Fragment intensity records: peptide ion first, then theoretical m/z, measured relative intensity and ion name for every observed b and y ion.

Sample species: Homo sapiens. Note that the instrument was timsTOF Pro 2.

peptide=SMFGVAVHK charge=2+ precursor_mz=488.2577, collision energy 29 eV
BEGIN PEAKS
	219.080;85 <b2>
	284.172;137 <y2>
	366.148;108 <b3>
	383.240;76 <y3>
	423.170;50 <b4>
	454.277;174 <y4>
	522.238;21 <b5>
	553.346;215 <y5>
	593.275;83 <b6>
	610.367;930 <y6>
	692.344;112 <b7>
	757.436;999 <y7>
	829.403;115 <b8>
	888.476;163 <y8>
END PEAKS

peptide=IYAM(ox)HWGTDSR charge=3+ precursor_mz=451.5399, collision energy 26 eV
BEGIN PEAKS
	262.151;394 <y2>
	277.155;500 <b2>
	377.178;361 <y3>
	429.696;427 <y7++>
	478.226;389 <y4>
	495.227;200 <b4>
	503.214;405 <y8++>
	535.247;599 <y5>
	538.733;472 <y9++>
	546.234;411 <b9++>
	620.264;960 <y10++>
	632.286;55 <b5>
	721.326;999 <y6>
	858.385;705 <y7>
	1005.421;133 <y8>
	1076.458;383 <y9>
END PEAKS

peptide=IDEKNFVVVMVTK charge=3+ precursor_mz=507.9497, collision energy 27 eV
BEGIN PEAKS
	248.160;649 <y2>
	374.187;999 <b6++>
	478.269;470 <y4>
	486.256;265 <b4>
	577.338;572 <y5>
	582.844;341 <y10++>
	600.299;410 <b5>
	676.406;418 <y6>
	704.879;461 <y12++>
	747.367;717 <b6>
	775.475;205 <y7>
	846.436;495 <b7>
	922.543;452 <y8>
	1044.572;367 <b9>
END PEAKS

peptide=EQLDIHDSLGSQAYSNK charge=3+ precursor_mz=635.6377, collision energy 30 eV
BEGIN PEAKS
	427.704;676 <y8++>
	469.714;999 <b8++>
	511.251;294 <y4>
	582.288;911 <y5>
	653.805;607 <y12++>
	710.347;490 <y6>
	824.402;500 <y15++>
	854.400;411 <y8>
	938.421;509 <b8>
	967.484;108 <y9>
	1054.516;421 <y10>
END PEAKS

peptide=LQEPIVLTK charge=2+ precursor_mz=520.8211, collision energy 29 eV
BEGIN PEAKS
	242.150;480 <b2>
	248.160;168 <y2>
	361.245;293 <y3>
	371.193;531 <b3>
	460.313;238 <y4>
	468.245;277 <b4>
	573.397;285 <y5>
	581.329;226 <b5>
	670.450;827 <y6>
	680.398;238 <b6>
	793.482;195 <b7>
	799.492;999 <y7>
	894.529;316 <b8>
	927.551;355 <y8>
END PEAKS

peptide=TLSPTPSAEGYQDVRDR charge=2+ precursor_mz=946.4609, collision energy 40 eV
BEGIN PEAKS
	545.315;180 <y4>
	884.436;704 <b9>
	1008.486;999 <y8>
	1104.521;524 <b11>
	1137.528;639 <y9>
	1347.606;360 <b13>
END PEAKS

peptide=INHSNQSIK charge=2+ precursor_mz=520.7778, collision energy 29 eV
BEGIN PEAKS
	347.229;814 <y3>
	365.193;471 <b3>
	452.225;357 <b4>
	589.330;642 <y5>
	676.362;999 <y6>
	781.359;157 <b7>
	813.421;871 <y7>
	927.464;314 <y8>
END PEAKS